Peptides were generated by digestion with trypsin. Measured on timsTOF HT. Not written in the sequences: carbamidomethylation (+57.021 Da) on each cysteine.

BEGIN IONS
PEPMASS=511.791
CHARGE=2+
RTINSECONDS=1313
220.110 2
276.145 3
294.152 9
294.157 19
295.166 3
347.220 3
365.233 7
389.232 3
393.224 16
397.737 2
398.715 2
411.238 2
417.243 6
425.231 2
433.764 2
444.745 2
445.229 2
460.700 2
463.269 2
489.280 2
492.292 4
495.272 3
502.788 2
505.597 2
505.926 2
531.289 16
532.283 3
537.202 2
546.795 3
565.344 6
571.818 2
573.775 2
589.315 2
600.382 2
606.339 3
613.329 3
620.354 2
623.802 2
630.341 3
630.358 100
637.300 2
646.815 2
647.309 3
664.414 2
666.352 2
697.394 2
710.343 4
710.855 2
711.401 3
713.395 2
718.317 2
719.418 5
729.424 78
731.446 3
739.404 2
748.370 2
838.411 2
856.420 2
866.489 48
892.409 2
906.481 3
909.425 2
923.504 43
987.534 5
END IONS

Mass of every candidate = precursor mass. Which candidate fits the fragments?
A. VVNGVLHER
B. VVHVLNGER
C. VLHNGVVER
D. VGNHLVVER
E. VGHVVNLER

E, sequence VGHVVNLER. Matches (b and y ions) = 2 for A, 2 for B, 3 for C, 4 for D and 11 for E.

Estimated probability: 0.99
Identified fragments:
  276.15 b3-H2O
  294.16 b3
  393.22 b4
  417.24 y3
  425.23 y7-NH3++
  492.29 b5
  502.79 precursor-H2O++
  531.29 y4
  589.32 b6-NH3
  606.34 b6
  613.33 y5-NH3
  630.36 y5
  719.42 b7
  729.42 y6
  866.49 y7
  906.48 y8-NH3
  923.50 y8